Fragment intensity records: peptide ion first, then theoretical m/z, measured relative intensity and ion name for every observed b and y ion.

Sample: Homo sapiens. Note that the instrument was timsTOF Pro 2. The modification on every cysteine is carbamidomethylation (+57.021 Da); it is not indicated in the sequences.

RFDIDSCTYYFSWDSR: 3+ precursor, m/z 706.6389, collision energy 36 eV
262.151 = 19 <y2>
377.178 = 25 <y3>
419.204 = 27 <b3>
532.288 = 64 <b4>
562.246 = 24 <y8^2+>
563.257 = 19 <y4>
579.748 = 26 <b9^2+>
647.315 = 23 <b5>
650.289 = 71 <y5>
734.347 = 24 <b6>
797.358 = 100 <y6>
894.377 = 19 <b7>
960.421 = 42 <y7>
972.399 = 26 <b15^2+>
995.425 = 42 <b8>
1123.484 = 6 <y8>
1158.488 = 13 <b9>
1224.532 = 20 <y9>
1321.552 = 9 <b10>
1468.620 = 12 <b11>

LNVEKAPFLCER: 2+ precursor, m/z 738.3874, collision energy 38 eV
327.203 = 77 <b3>
456.245 = 58 <b4>
577.276 = 88 <y4>
584.340 = 45 <b5>
655.377 = 100 <b6>
724.345 = 66 <y5>
821.397 = 72 <y6>
892.435 = 70 <y7>
899.499 = 23 <b8>
1020.530 = 35 <y8>
1149.572 = 45 <y9>
1248.641 = 24 <y10>

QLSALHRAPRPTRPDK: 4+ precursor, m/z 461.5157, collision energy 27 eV
359.193 = 56 <y3>
400.219 = 78 <b4>
487.780 = 69 <b9^2+>
515.294 = 50 <y4>
519.296 = 65 <y9^2+>
614.357 = 86 <b11^2+>
616.341 = 56 <y5>
650.362 = 100 <b6>
664.881 = 83 <b12^2+>
713.394 = 63 <y6>
801.453 = 37 <y14^2+>

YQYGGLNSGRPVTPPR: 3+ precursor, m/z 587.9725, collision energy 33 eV
292.129 = 22 <b2>
369.224 = 19 <y3>
411.751 = 26 <y7^2+>
440.262 = 19 <y8^2+>
540.799 = 21 <y10^2+>
569.341 = 23 <y5>
597.341 = 17 <y11^2+>
625.852 = 25 <y12^2+>
654.363 = 100 <y13^2+>
666.393 = 30 <y6>
735.894 = 89 <y14^2+>
799.924 = 23 <y15^2+>

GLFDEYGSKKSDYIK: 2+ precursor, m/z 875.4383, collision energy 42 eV
423.260 = 100 <y3>
433.208 = 18 <b4>
538.287 = 34 <y4>
562.251 = 27 <b5>
625.319 = 38 <y5>
725.314 = 11 <b6>
753.414 = 26 <y6>
869.368 = 27 <b8>
881.509 = 55 <y7>
1025.563 = 37 <y9>
1125.557 = 24 <b10>
1188.626 = 18 <y10>
1212.589 = 29 <b11>
1317.668 = 15 <y11>
1327.616 = 6 <b12>
1432.695 = 17 <y12>
1490.680 = 19 <b13>